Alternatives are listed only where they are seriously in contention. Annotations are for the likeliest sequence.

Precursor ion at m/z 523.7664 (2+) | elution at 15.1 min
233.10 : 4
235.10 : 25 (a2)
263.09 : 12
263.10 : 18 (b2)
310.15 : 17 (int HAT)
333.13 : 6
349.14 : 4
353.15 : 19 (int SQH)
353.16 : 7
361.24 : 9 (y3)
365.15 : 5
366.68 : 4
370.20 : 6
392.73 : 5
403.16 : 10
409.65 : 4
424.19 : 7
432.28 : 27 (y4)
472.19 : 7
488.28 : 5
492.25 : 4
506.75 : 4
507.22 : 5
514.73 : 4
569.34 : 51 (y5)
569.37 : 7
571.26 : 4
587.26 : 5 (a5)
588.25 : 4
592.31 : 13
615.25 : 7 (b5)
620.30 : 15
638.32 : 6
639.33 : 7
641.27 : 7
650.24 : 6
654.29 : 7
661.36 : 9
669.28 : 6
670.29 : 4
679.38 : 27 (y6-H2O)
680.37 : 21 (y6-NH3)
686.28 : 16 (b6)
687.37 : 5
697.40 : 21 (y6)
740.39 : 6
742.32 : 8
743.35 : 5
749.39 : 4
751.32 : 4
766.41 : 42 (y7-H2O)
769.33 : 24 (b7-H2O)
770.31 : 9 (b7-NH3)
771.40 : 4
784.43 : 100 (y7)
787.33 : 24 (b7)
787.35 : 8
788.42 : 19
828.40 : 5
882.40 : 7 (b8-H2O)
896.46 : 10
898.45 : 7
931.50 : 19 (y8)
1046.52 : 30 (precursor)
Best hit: DFSQHATLK
Certainty: firm, 99%
Other possibilities: none
Bond coverage: 7 of 8
Protein: Complement component C8 beta chain (LOC116045616, A0A8D0AA01)
Position in protein: 478-486
Stretches of unproven order: L8-K9

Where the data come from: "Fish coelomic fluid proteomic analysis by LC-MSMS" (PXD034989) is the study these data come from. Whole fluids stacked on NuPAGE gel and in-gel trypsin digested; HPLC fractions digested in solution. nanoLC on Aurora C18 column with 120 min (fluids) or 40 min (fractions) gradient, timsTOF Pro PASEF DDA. The sample was digested using trypsin. Run on timsTOF Pro.